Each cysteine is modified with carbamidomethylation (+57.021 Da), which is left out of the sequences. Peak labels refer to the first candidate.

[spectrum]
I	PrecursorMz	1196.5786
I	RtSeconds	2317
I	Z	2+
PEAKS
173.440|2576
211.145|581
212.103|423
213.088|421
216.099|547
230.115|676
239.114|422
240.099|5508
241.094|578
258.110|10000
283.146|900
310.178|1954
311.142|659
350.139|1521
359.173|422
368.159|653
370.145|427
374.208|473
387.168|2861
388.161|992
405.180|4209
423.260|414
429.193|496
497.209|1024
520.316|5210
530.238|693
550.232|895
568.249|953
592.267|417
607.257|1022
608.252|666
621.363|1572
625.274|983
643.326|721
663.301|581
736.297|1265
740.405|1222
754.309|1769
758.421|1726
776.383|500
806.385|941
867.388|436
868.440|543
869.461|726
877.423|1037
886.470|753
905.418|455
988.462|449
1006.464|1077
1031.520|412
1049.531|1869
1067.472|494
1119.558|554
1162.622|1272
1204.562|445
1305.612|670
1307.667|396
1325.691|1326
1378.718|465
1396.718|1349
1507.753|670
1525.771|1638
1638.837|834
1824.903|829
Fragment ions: 310.178 [y(2)], 423.260 [y(3)], 520.316 [y(4)], 621.363 [y(5)], 758.421 [y(6)], 886.470 [y(7)], 1049.531 [y(8)], 1162.622 [y(9)], 1325.691 [y(10)], 1396.718 [y(11)], 1525.771 [y(12)], 1638.837 [y(13)], 1824.903 [y(15)], 258.110 [b(2)], 405.180 [b(3)], 568.249 [b(4)], 625.274 [b(5)], 754.309 [b(6)], 867.388 [b(7)], 1067.472 [b(9)], 740.405 [y(6)-H2O], 869.461 [y(7)-NH3], 1031.520 [y(8)-H2O], 1307.667 [y(10)-H2O], 1378.718 [y(11)-H2O], 1507.753 [y(12)-H2O], 240.099 [b(2)-H2O], 387.168 [b(3)-H2O], 550.232 [b(4)-H2O], 607.257 [b(5)-H2O], 736.297 [b(6)-H2O], 230.115 [a(2)], 211.145 [PL internal], 239.114 [HT internal], 283.146 [FY-CO internal], 311.142 [FY internal], 368.159 [FYG internal], 374.208 [PLY internal], 530.238 [YQHT internal]
Best hit: (+42.01)-SQFYGEIEAYLYQHTPLYK
How sure: probable
Chemical formula: C114H158N24O33; Precursor error: +0.1 ppm; Matched intensity: 76%; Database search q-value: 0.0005; From protein: Major outer membrane protein (HMPREF0397_1003, D5RCR8); Position in protein: 261-279; Taxon: Fusobacterium nucleatum; Observed mass: 2391.143 Da; Order taken from the database: S1-Q2, Y18-K19

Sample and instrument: The biological material was derived from Fusobacterium nucleatum subsp. nucleatum ATCC 23726. Experimental condition: strain: ATCC 23726. Digestion protease: trypsin. Mass spectrometer Orbitrap Fusion, fragmentation HCD.